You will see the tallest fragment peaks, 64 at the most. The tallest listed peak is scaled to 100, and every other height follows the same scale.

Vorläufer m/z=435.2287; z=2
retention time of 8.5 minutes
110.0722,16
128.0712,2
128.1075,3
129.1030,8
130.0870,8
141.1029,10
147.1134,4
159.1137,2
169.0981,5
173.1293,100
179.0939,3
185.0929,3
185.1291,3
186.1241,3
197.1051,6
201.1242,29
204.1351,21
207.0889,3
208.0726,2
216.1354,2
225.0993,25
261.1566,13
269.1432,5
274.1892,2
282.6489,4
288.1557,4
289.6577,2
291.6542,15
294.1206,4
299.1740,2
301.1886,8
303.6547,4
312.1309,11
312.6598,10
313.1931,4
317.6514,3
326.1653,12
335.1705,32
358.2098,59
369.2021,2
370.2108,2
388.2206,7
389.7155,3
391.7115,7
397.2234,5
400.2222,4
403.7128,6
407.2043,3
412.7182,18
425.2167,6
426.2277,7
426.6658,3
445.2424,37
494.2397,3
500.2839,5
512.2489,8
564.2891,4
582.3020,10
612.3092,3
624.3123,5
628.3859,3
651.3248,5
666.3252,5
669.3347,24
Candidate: unknown

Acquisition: The sample material stems from Homo sapiens. Protease for the digest: trypsin. Fragment spectra were generated by HCD and measured on Q Exactive.